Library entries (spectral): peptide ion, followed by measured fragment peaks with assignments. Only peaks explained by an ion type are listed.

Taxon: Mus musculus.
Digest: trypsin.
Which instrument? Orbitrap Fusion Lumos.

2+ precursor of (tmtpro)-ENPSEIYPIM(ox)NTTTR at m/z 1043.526
158.09 [5] <y1-NH3>
175.12 [21] <y1>
259.14 [16] <y2-NH3>
276.17 [14] <y2>
305.21 [32] <cleaved tag>
406.26 [24] <a1>
434.26 [100] <b1>
478.26 [6] <y4>
520.30 [26] <a2>
548.30 [91] <b2>
592.30 [20] <y5>
645.35 [7] <b3>
675.34 [14] <y6-CH4SO>
704.39 [7] <a4>
732.38 [17] <b4>
833.43 [9] <a5>
861.43 [80] <b5>
885.48 [52] <y8-CH4SO>
946.51 [17] <a6>
949.47 [19] <y8>
974.51 [49] <b6>
1048.54 [37] <y9-CH4SO>
1109.58 [10] <a7>
1112.53 [7] <y9>
1137.57 [57] <b7>
1161.62 [44] <y10-CH4SO>
1225.62 [12] <y10>
1290.66 [20] <y11-CH4SO>
1347.71 [7] <b9>
1377.70 [22] <y12-CH4SO>
1474.75 [91] <y13-CH4SO>
1538.75 [12] <y13>
1588.79 [45] <y14-CH4SO>
Estimated confidence: near certain, 99%